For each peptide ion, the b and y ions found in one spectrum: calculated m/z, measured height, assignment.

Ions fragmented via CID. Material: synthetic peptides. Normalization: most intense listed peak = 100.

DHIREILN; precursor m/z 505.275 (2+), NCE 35
mz = 246.14 i = 10 ann = y2+
mz = 253.09 i = 30 ann = b2+
mz = 366.18 i = 15 ann = b3+
mz = 382.71 i = 15 ann = b6++
mz = 439.25 i = 100 ann = b7++
mz = 447.76 i = 35 ann = y7++
mz = 644.37 i = 25 ann = y5+
mz = 757.46 i = 35 ann = y6+
mz = 764.40 i = 30 ann = b6+

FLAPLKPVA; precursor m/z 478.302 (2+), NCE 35
mz = 261.16 i = 73 ann = b2+
mz = 286.18 i = 3 ann = y3+
mz = 312.71 i = 8 ann = y6++
mz = 332.20 i = 66 ann = b3+
mz = 348.23 i = 23 ann = y7++
mz = 414.27 i = 2 ann = y4+
mz = 429.25 i = 1 ann = b4+
mz = 433.78 i = 14 ann = b8++
mz = 527.36 i = 2 ann = y5+
mz = 542.33 i = 2 ann = b5+
mz = 624.41 i = 100 ann = y6+
mz = 670.43 i = 3 ann = b6+
mz = 695.45 i = 95 ann = y7+
mz = 808.53 i = 1 ann = y8+
mz = 866.55 i = 6 ann = b8+

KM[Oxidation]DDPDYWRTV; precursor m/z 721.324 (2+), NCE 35
mz = 375.24 i = 3 ann = y3+
mz = 391.16 i = 5 ann = b3+
mz = 506.19 i = 49 ann = b4+
mz = 561.31 i = 8 ann = y4+
mz = 612.26 i = 6 ann = b9++
mz = 657.28 i = 5 ann = y10++
mz = 662.78 i = 3 ann = b10++
mz = 724.38 i = 6 ann = y5+
mz = 881.33 i = 3 ann = b7+
mz = 936.46 i = 100 ann = y7+
mz = 1051.48 i = 11 ann = y8+
mz = 1166.51 i = 10 ann = y9+
mz = 1313.55 i = 11 ann = y10+

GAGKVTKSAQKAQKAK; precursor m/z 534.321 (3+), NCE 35
mz = 186.09 i = 3 ann = b3+
mz = 218.15 i = 2 ann = y2+
mz = 257.65 i = 2 ann = b6++
mz = 314.18 i = 2 ann = b4+
mz = 346.24 i = 1 ann = y3+
mz = 400.73 i = 2 ann = b9++
mz = 401.25 i = 2 ann = y7++
mz = 413.25 i = 6 ann = b5+
mz = 436.77 i = 1 ann = y8++
mz = 464.76 i = 4 ann = b10++
mz = 474.30 i = 3 ann = y4+
mz = 480.29 i = 8 ann = y9++
mz = 514.30 i = 17 ann = b6+
mz = 528.81 i = 100 ann = b11++
mz = 544.33 i = 2 ann = y10++
mz = 545.34 i = 7 ann = y5+
mz = 564.33 i = 2 ann = b12++
mz = 594.86 i = 14 ann = y11++
mz = 628.36 i = 4 ann = b13++
mz = 642.39 i = 4 ann = b7+
mz = 644.39 i = 26 ann = y12++
mz = 673.44 i = 7 ann = y6+
mz = 692.41 i = 12 ann = b14++
mz = 708.44 i = 4 ann = y13++
mz = 727.93 i = 21 ann = b15++
mz = 729.43 i = 2 ann = b8+
mz = 736.95 i = 24 ann = y14++
mz = 801.49 i = 2 ann = y7+
mz = 872.53 i = 1 ann = y8+
mz = 959.56 i = 1 ann = y9+

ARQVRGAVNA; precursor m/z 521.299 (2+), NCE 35
mz = 204.10 i = 4 ann = y2+
mz = 228.15 i = 3 ann = b2+
mz = 303.17 i = 1 ann = y3+
mz = 306.19 i = 7 ann = b5++
mz = 334.70 i = 1 ann = b6++
mz = 356.20 i = 4 ann = b3+
mz = 370.22 i = 2 ann = b7++
mz = 419.75 i = 6 ann = b8++
mz = 455.27 i = 3 ann = b4+
mz = 476.78 i = 51 ann = b9++
mz = 485.78 i = 100 ann = y9++
mz = 587.33 i = 3 ann = y6+
mz = 611.37 i = 4 ann = b5+
mz = 686.39 i = 6 ann = y7+
mz = 814.45 i = 14 ann = y8+

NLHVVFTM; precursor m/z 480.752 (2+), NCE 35
mz = 150.06 i = 31 ann = y1+
mz = 228.13 i = 2 ann = b2+
mz = 232.63 i = 4 ann = b4++
mz = 251.11 i = 51 ann = y2+
mz = 365.19 i = 4 ann = b3+
mz = 367.19 i = 7 ann = y6++
mz = 398.17 i = 81 ann = y3+
mz = 406.23 i = 20 ann = b7++
mz = 423.73 i = 11 ann = y7++
mz = 464.26 i = 10 ann = b4+
mz = 497.24 i = 2 ann = y4+
mz = 563.33 i = 82 ann = b5+
mz = 596.31 i = 3 ann = y5+
mz = 710.40 i = 72 ann = b6+
mz = 733.37 i = 6 ann = y6+
mz = 811.45 i = 100 ann = b7+

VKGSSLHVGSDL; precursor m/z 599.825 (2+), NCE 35
mz = 228.17 i = 9 ann = b2+
mz = 247.13 i = 6 ann = y2+
mz = 334.16 i = 4 ann = y3+
mz = 355.20 i = 4 ann = b7++
mz = 372.22 i = 4 ann = b4+
mz = 391.18 i = 6 ann = y4+
mz = 404.74 i = 4 ann = b8++
mz = 457.73 i = 2 ann = y9++
mz = 459.26 i = 4 ann = b5+
mz = 476.76 i = 9 ann = b10++
mz = 486.24 i = 7 ann = y10++
mz = 490.25 i = 19 ann = y5+
mz = 534.28 i = 63 ann = b11++
mz = 550.29 i = 57 ann = y11++
mz = 572.34 i = 24 ann = b6+
mz = 627.31 i = 19 ann = y6+
mz = 709.40 i = 26 ann = b7+
mz = 740.39 i = 6 ann = y7+
mz = 808.47 i = 37 ann = b8+
mz = 827.43 i = 7 ann = y8+
mz = 865.49 i = 4 ann = b9+
mz = 914.46 i = 7 ann = y9+
mz = 952.52 i = 4 ann = b10+
mz = 971.48 i = 100 ann = y10+

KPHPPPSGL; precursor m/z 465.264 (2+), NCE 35
mz = 189.12 i = 3 ann = y2+
mz = 226.15 i = 100 ann = b2+
mz = 279.16 i = 1 ann = b5++
mz = 327.69 i = 5 ann = b6++
mz = 363.21 i = 44 ann = b3+
mz = 371.21 i = 6 ann = b7++
mz = 373.21 i = 5 ann = y4+
mz = 399.72 i = 9 ann = b8++
mz = 401.22 i = 2 ann = y8++
mz = 470.26 i = 7 ann = y5+
mz = 557.32 i = 1 ann = b5+
mz = 567.31 i = 74 ann = y6+
mz = 704.37 i = 99 ann = y7+
mz = 741.40 i = 5 ann = b7+
mz = 798.43 i = 3 ann = b8+
mz = 801.43 i = 3 ann = y8+

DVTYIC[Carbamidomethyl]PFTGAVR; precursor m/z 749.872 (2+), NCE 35
mz = 274.19 i = 2 ann = y2+
mz = 316.15 i = 4 ann = b3+
mz = 345.22 i = 1 ann = y3+
mz = 402.25 i = 6 ann = y4+
mz = 454.23 i = 2 ann = y8++
mz = 479.21 i = 14 ann = b4+
mz = 503.29 i = 5 ann = y5+
mz = 510.77 i = 1 ann = y9++
mz = 592.30 i = 41 ann = b5+
mz = 642.82 i = 31 ann = y11++
mz = 650.36 i = 2 ann = y6+
mz = 907.45 i = 100 ann = y8+
mz = 996.45 i = 3 ann = b8+
mz = 1020.53 i = 32 ann = y9+
mz = 1097.50 i = 3 ann = b9+
mz = 1183.59 i = 7 ann = y10+
mz = 1225.56 i = 2 ann = b11+
mz = 1284.64 i = 2 ann = y11+
mz = 1324.62 i = 4 ann = b12+